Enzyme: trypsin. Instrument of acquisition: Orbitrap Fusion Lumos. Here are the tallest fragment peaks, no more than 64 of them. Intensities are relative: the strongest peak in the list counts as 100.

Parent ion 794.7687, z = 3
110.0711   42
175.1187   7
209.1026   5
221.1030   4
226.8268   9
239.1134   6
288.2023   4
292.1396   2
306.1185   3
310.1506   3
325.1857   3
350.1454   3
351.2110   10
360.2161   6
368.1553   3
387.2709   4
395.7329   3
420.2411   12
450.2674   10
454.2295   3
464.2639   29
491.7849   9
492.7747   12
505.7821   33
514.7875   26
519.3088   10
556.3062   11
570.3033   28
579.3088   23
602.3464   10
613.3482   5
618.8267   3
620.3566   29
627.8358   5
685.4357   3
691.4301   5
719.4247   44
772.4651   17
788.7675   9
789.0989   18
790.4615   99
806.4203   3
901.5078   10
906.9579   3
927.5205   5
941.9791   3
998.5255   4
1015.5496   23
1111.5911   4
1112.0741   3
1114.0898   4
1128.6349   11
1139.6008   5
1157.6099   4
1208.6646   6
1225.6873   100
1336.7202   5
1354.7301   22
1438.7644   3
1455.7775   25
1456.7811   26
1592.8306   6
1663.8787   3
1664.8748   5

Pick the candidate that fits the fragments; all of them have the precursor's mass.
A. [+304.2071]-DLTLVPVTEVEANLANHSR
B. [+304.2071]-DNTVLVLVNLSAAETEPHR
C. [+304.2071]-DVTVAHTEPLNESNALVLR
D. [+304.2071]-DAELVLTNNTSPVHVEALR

[+304.2071]-DVTVAHTEPLNESNALVLR, choice C. Matched b and y ion counts: 2 for A, 2 for B, 27 for C and 4 for D.

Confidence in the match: 0.99
Fragment matches: 175.1187 -> y1, 288.2023 -> y2, 387.2709 -> y3, 685.4357 -> y6, 772.4651 -> y7, 901.5078 -> y8, 1015.5496 -> y9, 1128.6349 -> y10, 1225.6873 -> y11, 613.3482 -> y11++, 1354.7301 -> y12, 1455.7775 -> y13, 1592.8306 -> y14, 1663.8787 -> y15, 420.2411 -> b1, 519.3088 -> b2, 620.3566 -> b3, 719.4247 -> b4, 790.4615 -> b5, 927.5205 -> b6, 464.2639 -> b6++, 514.7875 -> b7++, 1157.6099 -> b8, 579.3088 -> b8++, 627.8358 -> b9++, 941.9791 -> b15++, 998.5255 -> b16++, 556.3062 -> y10-NH3++, 1208.6646 -> y11-NH3, 1336.7202 -> y12-H2O, 602.3464 -> b3-H2O, 505.7821 -> b7-H2O++, 1139.6008 -> b8-H2O, 570.3033 -> b8-H2O++, 618.8267 -> b9-H2O++, 691.4301 -> a4, 788.7675 -> precursor-H2O+++, 789.0989 -> precursor-NH3+++, 209.1026 -> internal AH, 221.1030 -> internal HT-H2O, 239.1134 -> internal HT, 292.1396 -> internal AHT-H2O, 310.1506 -> internal AHT, 325.1857 -> internal PLN, 350.1454 -> internal HTE-H2O, 368.1553 -> internal HTE, 454.2295 -> internal EPLN, 110.0711 -> immonium H, 1456.7811 -> y13 iso1, 1664.8748 -> y15 iso1